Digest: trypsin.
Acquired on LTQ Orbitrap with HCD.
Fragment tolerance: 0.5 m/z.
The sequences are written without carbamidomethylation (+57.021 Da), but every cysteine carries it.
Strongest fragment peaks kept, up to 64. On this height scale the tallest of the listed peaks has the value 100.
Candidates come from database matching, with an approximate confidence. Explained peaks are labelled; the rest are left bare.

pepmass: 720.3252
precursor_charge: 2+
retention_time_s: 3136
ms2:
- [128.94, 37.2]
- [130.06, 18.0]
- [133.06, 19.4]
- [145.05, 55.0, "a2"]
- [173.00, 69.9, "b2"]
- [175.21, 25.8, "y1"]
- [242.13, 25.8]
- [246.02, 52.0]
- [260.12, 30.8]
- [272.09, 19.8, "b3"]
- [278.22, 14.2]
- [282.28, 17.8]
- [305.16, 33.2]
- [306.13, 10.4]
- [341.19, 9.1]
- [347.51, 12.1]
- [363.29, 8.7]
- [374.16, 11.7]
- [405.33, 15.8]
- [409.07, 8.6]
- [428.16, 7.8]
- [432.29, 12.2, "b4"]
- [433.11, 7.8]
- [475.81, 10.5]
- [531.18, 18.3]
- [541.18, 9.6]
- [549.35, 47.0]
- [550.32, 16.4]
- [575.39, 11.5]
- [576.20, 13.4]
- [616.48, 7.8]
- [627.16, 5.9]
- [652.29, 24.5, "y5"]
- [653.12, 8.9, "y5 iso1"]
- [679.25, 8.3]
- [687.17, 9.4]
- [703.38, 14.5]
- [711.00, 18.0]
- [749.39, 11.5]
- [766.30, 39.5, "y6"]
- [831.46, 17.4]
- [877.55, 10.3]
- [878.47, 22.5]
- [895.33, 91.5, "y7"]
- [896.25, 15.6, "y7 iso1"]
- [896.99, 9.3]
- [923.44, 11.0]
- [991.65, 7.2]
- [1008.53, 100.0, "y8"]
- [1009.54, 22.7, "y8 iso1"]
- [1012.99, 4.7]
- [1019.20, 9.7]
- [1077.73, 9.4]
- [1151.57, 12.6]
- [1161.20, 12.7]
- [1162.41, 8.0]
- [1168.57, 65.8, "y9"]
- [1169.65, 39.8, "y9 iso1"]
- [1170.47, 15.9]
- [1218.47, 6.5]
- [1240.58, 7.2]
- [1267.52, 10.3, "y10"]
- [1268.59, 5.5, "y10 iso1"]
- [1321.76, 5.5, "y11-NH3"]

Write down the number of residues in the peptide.
Residue count: 12.

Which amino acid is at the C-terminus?
Arginine, symbol R.

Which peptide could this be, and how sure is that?
TAVCIENACM[Oxidation]VR 99%

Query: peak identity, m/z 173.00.
Peak at m/z 173.00, assigned b2: the first 2 residues (TA), charge 1+.

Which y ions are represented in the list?
y1, y5, y6, y7, y8, y9 and y10.

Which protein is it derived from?
Periostin (postna, A0AC58GMC3), residues 464 to 475.

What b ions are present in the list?
b2, b3 and b4.